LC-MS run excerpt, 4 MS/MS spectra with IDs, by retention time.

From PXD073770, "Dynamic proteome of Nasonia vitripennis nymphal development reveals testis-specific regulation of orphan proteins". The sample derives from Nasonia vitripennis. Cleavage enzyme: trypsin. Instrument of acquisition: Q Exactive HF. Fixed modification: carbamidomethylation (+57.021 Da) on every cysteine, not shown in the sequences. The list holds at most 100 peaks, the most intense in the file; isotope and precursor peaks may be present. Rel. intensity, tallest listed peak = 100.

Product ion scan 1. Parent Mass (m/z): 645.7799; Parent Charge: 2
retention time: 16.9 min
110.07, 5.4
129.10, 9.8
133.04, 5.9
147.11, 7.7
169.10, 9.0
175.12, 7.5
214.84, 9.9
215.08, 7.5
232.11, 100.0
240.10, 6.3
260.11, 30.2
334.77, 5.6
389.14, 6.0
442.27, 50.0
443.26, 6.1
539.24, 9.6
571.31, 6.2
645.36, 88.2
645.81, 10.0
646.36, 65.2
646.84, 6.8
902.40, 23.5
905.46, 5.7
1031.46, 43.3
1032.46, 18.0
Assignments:
mz,ion
232.11,a2
442.27,y4
1031.46,y9
260.11,b2
902.40,y8
1032.46,y9 M+1
129.10,y1-H2O
147.11,y1
571.31,y5
389.14,b3
133.04,a1
Sequence: CVESEDEPPTK
How sure: 99%
Runners-up: nothing close
Mods: only the fixed ones | Explained intensity: 55% | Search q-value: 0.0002

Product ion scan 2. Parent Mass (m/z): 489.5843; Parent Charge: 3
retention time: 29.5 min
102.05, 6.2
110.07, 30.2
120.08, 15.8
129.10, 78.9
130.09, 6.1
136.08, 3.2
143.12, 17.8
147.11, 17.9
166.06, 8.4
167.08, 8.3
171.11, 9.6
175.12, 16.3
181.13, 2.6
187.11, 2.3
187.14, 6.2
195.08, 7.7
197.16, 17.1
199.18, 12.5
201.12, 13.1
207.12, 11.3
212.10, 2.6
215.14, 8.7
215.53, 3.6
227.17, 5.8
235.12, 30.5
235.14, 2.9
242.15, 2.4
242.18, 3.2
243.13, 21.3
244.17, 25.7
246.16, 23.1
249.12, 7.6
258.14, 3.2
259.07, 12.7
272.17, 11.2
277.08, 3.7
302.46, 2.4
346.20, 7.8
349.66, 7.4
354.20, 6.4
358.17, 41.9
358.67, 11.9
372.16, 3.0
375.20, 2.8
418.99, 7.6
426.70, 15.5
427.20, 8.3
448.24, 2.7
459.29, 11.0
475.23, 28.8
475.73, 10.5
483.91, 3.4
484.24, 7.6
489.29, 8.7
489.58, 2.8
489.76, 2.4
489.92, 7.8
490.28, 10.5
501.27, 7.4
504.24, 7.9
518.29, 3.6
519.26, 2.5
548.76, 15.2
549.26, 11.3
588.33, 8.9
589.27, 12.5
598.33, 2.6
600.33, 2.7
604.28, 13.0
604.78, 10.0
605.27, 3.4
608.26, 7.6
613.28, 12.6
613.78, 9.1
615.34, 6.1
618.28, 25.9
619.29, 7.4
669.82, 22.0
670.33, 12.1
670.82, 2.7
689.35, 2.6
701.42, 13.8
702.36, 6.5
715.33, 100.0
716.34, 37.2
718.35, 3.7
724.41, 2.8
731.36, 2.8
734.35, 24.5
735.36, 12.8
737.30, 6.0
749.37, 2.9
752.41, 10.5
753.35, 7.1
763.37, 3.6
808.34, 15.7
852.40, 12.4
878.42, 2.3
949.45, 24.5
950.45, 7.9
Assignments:
mz,ion
715.33,y6
358.17,y6++
716.34,y6 M+1
235.12,internal-PH
110.07,Imm-H
475.23,y8++
618.28,y5
949.45,y8
246.16,y2
669.82,y11++
243.13,internal-IE
175.12,y1
120.08,Imm-F
426.70,y7++
548.76,y9++
604.28,y10-H2O++
613.28,y10++
852.40,y7
670.33,y11++ M+1
358.67,y6++ M+1
207.12,internal-PH-CO
549.26,y9++ M+1
475.73,y8++ M+1
752.41,b6
604.78,y10-H2O++ M+1
613.78,y10++ M+1
215.14,internal-IE-CO
427.20,y7++ M+1
504.24,y4
950.45,y8 M+1
619.29,y5 M+1
349.66,y6-NH3++
501.27,b4-NH3
354.20,b3-NH3
102.05,Imm-E
615.34,b5
518.29,b4
483.91,parent-NH3+++
605.27,y10-H2O++ M+2
242.18,b2
724.41,a6
489.58,parent+++
375.20,y3
598.33,b5-NH3
212.10,internal-PN
Sequence: KIEFPHPNEEAR
How sure: 99%
Runners-up: nothing close
Mods: none | Explained intensity: 57% | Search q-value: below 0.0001

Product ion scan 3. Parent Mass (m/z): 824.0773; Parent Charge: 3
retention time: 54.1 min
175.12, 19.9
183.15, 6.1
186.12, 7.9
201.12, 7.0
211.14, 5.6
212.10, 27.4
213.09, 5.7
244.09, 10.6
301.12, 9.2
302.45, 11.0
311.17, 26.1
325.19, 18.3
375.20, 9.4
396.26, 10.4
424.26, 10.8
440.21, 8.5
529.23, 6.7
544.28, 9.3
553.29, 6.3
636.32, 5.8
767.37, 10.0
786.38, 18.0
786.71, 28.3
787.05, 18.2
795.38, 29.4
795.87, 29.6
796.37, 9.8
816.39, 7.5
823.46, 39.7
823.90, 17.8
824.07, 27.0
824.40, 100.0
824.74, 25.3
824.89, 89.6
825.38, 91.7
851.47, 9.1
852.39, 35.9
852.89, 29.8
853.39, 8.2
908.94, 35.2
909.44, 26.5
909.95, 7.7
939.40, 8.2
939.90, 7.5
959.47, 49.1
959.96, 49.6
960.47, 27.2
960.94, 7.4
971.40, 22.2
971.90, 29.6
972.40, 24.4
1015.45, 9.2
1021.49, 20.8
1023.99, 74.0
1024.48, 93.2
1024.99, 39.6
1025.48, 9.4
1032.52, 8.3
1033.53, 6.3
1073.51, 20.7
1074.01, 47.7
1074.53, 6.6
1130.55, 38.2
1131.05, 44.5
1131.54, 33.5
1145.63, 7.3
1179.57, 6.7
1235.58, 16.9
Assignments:
mz,ion
1024.48,y19++ M+1
1023.99,y19++
959.96,y18++ M+1
959.47,y18++
1074.01,y20++ M+1
1131.05,y21++ M+1
1024.99,y19++ M+2
1130.55,y21++
852.39,y16++
908.94,y17++
1131.54,y21++ M+2
852.89,y16++ M+1
795.87,y15++ M+1
795.38,y15++
212.10,internal-PN
960.47,y18++ M+2
824.07,parent+++
909.44,y17++ M+1
311.17,internal-PNV
1073.51,y20++
175.12,y1
325.19,b3
786.38,y15-H2O++
424.26,b4
396.26,a4
1025.48,y19++ M+3
375.20,y3
1015.45,y8-NH3
440.21,internal-PNVE
853.39,y16++ M+2
909.95,y17++ M+2
201.12,internal-IS
553.29,b5
183.15,a2
211.14,b2
Sequence: LPNVETLNGGGVISSQEREDAER
How sure: 90%
Runners-up: nothing close
Mods: none | Explained intensity: 58% | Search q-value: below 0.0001

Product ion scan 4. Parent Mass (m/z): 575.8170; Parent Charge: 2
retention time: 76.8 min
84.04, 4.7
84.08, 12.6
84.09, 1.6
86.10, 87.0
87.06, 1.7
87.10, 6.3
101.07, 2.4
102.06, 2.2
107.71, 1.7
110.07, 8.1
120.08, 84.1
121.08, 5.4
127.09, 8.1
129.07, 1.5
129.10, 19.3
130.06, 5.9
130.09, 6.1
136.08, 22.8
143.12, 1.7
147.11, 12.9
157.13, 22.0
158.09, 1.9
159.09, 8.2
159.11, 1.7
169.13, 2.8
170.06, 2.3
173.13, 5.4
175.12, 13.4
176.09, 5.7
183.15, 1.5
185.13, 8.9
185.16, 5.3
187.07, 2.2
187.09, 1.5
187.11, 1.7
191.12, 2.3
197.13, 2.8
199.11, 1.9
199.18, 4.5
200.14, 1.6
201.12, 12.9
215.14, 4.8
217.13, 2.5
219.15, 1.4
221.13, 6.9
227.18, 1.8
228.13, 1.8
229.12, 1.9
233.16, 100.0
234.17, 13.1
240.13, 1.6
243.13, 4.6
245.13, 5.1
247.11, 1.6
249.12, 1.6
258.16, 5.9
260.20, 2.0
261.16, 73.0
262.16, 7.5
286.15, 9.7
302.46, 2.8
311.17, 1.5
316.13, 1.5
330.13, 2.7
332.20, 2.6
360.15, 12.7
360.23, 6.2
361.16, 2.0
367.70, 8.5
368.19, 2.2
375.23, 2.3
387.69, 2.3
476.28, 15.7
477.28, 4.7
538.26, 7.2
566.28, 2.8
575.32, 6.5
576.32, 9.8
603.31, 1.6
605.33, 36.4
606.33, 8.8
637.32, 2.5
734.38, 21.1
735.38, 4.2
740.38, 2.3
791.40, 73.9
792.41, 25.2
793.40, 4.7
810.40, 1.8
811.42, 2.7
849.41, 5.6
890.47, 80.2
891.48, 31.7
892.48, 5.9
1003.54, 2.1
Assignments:
mz,ion
233.16,a2
86.10,Imm-L/I
120.08,Imm-F
890.47,y7
791.40,y6
261.16,b2
605.33,y5
891.48,y7 M+1
792.41,y6 M+1
476.28,y4
175.12,y1
234.17,a2 M+1
201.12,internal-LS
286.15,internal-VW
606.33,y5 M+1
159.09,Imm-W
262.16,b2 M+1
87.10,Imm-L/I M+1
360.23,b3
258.16,internal-VW-CO
892.48,y7 M+2
121.08,Imm-F M+1
173.13,internal-LS-CO
245.13,y2-NH3
215.14,internal-TL
793.40,y6 M+2
477.28,y4 M+1
84.04,Imm-E-H2O
197.13,internal-TL-H2O
375.23,y3
387.69,y6-NH3++
102.06,Imm-E
158.09,y1-NH3
316.13,internal-WE
Sequence: FIVWETLSR
How sure: 99%
Runners-up: nothing close
Mods: none | Explained intensity: 71% | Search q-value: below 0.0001